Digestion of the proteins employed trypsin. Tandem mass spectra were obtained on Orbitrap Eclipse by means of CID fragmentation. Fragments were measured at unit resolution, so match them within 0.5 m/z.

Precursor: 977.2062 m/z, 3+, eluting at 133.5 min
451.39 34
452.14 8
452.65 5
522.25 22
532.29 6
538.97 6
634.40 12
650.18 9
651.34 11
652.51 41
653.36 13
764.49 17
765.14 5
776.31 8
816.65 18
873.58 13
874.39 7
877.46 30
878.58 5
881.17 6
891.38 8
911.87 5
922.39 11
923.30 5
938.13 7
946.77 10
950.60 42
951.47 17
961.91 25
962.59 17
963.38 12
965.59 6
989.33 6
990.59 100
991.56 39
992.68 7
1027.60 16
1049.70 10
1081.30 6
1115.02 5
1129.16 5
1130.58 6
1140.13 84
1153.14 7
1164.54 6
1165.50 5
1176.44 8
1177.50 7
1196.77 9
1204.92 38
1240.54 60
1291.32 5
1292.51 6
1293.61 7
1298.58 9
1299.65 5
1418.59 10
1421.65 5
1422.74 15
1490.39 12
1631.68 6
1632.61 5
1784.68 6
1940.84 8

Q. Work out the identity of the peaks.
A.
- 451.39: y(1)
- 522.25: y(2)
- 764.49: y(4)
- 950.60: y(5)
- 1049.70: y(6)
- 1164.54: y(7)
- 1421.65: y(9)
- 816.65: y(11)^2+
- 873.58: y(12)^2+
- 922.39: y(13)^2+
- 652.51: b(3)
- 877.46: b(5)
- 650.18: b(9)^2+
- 1204.92: b(18)^2+
- 1240.54: b(19)^2+
- 1130.58: y(17)-H2O^2+
- 634.40: b(3)-H2O
- 962.59: a(6)
- 990.59: b(6) or b(15)^2+
- 653.36: b(3) M+1
- 878.58: b(5) M+1
- 951.47: y(5) M+1
- 1165.50: y(7) M+1

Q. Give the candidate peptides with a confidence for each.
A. [TMTpro]-FSLPQLPPNPLEQDVWNQAK[TMTpro] (prob. 0.99)

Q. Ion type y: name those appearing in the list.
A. y1, y2, y4, y5, y6, y7, y9, y11, y12 and y13.

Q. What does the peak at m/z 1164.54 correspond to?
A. m/z 1164.54, ion y(7), the last 7 residues (DVWNQAK), charge 1+.

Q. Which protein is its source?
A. BBSome complex member BBS1 (Bbs1, Q3V3N7), residues 124 to 143.

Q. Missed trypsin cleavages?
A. No site was missed.